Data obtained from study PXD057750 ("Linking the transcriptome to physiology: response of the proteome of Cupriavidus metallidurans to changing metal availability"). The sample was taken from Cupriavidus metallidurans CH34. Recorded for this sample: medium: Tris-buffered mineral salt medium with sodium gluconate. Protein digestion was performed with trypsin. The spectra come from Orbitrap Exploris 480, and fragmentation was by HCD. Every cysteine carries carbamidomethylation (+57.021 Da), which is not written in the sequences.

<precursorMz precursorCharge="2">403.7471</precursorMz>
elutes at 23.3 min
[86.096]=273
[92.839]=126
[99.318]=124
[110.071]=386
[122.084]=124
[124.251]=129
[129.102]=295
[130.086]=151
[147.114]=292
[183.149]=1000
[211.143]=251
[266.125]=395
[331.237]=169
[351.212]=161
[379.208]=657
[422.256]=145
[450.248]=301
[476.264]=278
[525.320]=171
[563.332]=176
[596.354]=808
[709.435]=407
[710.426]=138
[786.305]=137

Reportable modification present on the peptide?
No.

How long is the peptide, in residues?
It has 8 residues.

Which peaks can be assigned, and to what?
147.11 = y1, 331.24 = y3, 525.32 = y5, 596.35 = y6, 709.44 = y7, 211.14 = b2, 476.26 = b5, 129.10 = y1-H2O, 130.09 = y1-NH3, 183.15 = a2, 266.13 = int(AGH), 379.21 = int(LAGH), 86.10 = immonium L/I, 110.07 = immonium H

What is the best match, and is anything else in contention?
PLAGHLAK
Probability: 0.99

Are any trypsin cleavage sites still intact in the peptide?
No.

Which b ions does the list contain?
b2 and b5.

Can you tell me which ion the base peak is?
The ion observed at m/z 183.149 is a2. It represents the first 2 residues (PL), charge 1+, minus CO.